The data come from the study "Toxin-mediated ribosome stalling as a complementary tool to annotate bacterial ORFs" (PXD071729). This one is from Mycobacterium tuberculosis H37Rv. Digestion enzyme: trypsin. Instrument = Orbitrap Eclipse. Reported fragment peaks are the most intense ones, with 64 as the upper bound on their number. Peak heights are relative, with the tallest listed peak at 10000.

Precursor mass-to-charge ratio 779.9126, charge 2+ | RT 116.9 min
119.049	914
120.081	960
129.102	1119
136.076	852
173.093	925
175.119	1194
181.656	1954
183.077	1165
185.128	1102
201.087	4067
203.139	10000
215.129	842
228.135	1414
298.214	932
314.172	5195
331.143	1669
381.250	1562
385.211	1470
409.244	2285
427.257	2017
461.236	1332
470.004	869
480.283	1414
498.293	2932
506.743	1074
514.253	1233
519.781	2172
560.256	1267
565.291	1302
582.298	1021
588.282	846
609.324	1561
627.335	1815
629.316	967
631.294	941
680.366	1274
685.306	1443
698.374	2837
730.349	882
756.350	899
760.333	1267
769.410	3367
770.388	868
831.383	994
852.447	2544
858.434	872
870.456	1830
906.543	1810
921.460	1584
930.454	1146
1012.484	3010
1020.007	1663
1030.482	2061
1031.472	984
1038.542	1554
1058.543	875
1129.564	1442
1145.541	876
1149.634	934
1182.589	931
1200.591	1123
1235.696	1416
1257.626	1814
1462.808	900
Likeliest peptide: EALLAEAATC(+57.02)VAGVLA
ID confidence: 99%
Modified residues: carbamidomethylation on C10 | Formula: C67H115N17O23S | Monoisotopic mass: 1557.8072 Da | Error: +2.2 ppm | Matched intensity: 59% | Backbone bonds with an ion: 13 of 15 | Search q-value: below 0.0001 | From protein: Beta-lactamase (blaC, P9WKD3) | Location: 292-307 | Measured neutral mass: 1557.811 Da
Peak assignments: 173.093: a2 | 183.077: b2-H2O | 185.128: y2-H2O | 201.087: b2 | 203.139: y2 | 228.135: internal VAG | 298.214: internal ALL | 314.172: b3 | 331.143: internal C(+57.02)VA | 385.211: internal LAEA | 409.244: b4-H2O | 427.257: b4 | 480.283: b5-H2O | 498.293: b5 | 609.324: b6-H2O | 627.335: b6 | 680.366: b7-H2O | 698.374: b7 | 769.410: b8 | 852.447: b9-H2O | 870.456: b9 | 1012.484: b10-H2O | 1030.482: b10 | 1129.564: b11 | 1182.589: b12-H2O | 1200.591: b12 | 1257.626: b13